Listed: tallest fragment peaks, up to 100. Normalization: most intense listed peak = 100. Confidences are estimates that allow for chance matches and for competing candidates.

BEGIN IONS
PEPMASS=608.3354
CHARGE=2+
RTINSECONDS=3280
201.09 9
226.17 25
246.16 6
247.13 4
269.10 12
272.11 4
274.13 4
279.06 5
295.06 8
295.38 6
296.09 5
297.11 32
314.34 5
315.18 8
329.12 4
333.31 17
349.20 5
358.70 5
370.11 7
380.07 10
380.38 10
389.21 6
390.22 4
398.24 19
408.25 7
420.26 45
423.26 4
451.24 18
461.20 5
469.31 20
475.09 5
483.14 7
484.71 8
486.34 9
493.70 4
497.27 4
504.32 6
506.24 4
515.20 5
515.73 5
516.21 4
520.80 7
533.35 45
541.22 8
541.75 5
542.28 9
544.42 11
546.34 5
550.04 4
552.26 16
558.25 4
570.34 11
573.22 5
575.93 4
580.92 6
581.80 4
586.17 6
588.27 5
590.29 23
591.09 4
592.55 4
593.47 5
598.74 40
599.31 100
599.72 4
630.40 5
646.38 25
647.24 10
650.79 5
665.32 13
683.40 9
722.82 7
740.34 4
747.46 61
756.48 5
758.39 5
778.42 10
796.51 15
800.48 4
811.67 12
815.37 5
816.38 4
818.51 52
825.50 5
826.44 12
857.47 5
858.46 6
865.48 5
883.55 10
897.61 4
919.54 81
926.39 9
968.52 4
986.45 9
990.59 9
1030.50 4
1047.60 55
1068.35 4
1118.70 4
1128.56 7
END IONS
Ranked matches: {"PAGATATILSSAR": "almost certain, 99%"}
Chemical formula: C51H90N16O18; Monoisotopic mass: 1214.6619 Da; Mass error: -4.6 ppm; Share of listed intensity explained: 61%; From protein: NEDD8-activating enzyme E1 regulatory subunit (AB1Y20_016457, A0AB34IGT7); Neutral mass: 1214.656 Da
Peak identities: {"246.16": "y2", "333.31": "y3", "420.26": "y4", "533.35": "y5", "646.38": "y6", "747.46": "y7", "818.51": "y8", "919.54": "y9", "990.59": "y10", "1047.60": "y11", "1118.70": "y12", "226.17": "b3", "297.11": "b4", "398.24": "b5", "469.31": "b6", "570.34": "b7", "683.40": "b8", "796.51": "b9", "883.55": "b10", "800.48": "y8-H2O", "451.24": "b6-H2O", "552.26": "b7-H2O", "665.32": "b8-H2O", "778.42": "b9-H2O", "865.48": "b10-H2O", "269.10": "a4", "599.31": "prec-H2O++", "647.24": "y6 iso1"}

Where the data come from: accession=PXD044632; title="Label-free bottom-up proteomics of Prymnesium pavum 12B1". Species: Prymnesium parvum. Experimental condition: strain: 12B1; material: lyophilized cell pellet; extract: tryptic peptides (urea/SDS lysate). Digestion: trypsin. Mass spectrometer Orbitrap Fusion, fragmentation CID. The fragment scans are low resolution (about ±0.5 m/z).